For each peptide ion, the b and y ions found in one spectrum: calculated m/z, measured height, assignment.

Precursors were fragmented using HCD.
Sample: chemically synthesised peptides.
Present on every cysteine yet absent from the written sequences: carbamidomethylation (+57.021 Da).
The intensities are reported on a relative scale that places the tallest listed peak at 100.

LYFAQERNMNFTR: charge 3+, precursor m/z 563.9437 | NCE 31
788.870 = 29.0 (y(12)(2+)); 782.361 = 1.0 (y(6)); 707.832 = 72.0 (b(11)(2+)); 707.338 = 100.0 (y(11)(2+))
634.298 = 15.0 (b(10)(2+)); 633.804 = 25.0 (y(10)(2+)); 598.285 = 8.0 (y(9)(2+)); 534.256 = 2.0 (y(8)(2+))
469.735 = 3.0 (y(7)(2+)); 277.155 = 8.0 (b(2)); 175.119 = 3.0 (y(1))

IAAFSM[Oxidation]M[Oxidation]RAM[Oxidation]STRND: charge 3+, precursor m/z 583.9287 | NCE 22
818.847 = 38.6 (y(14)(2+)); 784.337 = 19.3 (b(7)); 783.329 = 100.0 (y(13)(2+)); 747.810 = 42.1 (y(12)(2+))
674.276 = 42.1 (y(11)(2+)); 630.760 = 5.3 (y(10)(2+)); 557.242 = 5.3 (y(9)(2+)); 403.234 = 3.5 (b(4))
256.166 = 15.8 (b(3)); 185.128 = 36.8 (b(2))

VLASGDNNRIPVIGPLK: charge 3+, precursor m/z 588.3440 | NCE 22
832.478 = 11.0 (y(16)(2+)); 775.936 = 100.0 (y(15)(2+)); 740.418 = 18.0 (y(14)(2+)); 723.476 = 3.0 (y(7))
696.902 = 5.0 (y(13)(2+)); 610.877 = 1.0 (y(11)(2+)); 520.778 = 2.0 (b(10)(2+)); 284.197 = 3.0 (b(3))
213.160 = 17.0 (b(2))

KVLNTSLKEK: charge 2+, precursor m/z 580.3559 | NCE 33
1031.609 = 46.0 (y(9)); 1013.599 = 10.0 (b(9)); 932.541 = 100.0 (y(8)); 884.556 = 10.0 (b(8))
819.457 = 40.0 (y(7)); 756.461 = 12.0 (b(7)); 705.414 = 22.0 (y(6)); 643.377 = 4.0 (b(6))
604.366 = 14.0 (y(5)); 517.334 = 8.0 (y(4)); 507.303 = 4.0 (b(9)(2+)); 466.774 = 6.0 (y(8)(2+))
404.250 = 22.0 (y(3)); 341.255 = 8.0 (b(3)); 276.155 = 22.0 (y(2)); 228.171 = 16.0 (b(2))
147.113 = 26.0 (y(1))